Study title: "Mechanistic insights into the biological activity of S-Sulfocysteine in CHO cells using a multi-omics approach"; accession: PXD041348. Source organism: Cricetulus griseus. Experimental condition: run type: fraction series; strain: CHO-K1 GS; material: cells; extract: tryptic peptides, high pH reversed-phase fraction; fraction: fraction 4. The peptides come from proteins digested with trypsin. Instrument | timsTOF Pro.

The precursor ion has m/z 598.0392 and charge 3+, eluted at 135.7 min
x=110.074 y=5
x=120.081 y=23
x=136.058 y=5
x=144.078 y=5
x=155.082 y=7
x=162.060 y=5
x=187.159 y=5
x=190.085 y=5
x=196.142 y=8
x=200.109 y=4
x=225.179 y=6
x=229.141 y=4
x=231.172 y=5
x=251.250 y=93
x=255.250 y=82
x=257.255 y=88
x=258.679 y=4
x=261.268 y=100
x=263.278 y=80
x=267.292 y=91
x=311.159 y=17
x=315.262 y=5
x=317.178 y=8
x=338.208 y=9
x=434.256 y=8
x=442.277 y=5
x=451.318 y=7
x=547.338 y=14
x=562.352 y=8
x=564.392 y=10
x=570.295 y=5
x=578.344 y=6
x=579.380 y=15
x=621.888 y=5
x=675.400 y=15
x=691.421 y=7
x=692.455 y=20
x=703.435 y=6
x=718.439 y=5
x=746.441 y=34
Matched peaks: 451.318: y1+ +K[+304.2071], 579.380: y2+ +Q, 692.455: y3+ +L, 434.256: b1+ +[+304.2071]-E, 547.338: b2+ +L, 675.400: b3+ +Q, 746.441: b4+ +A, 562.352: y2-NH3+, 718.439: a4+
Proposed sequence: [+304.2071]-ELQALQILQK[+304.2071] [weak]; else [+304.2071]-EIFSK[+304.2071]QK[+304.2071] [very weak]
More than one peptide fits the precursor and some of the fragments.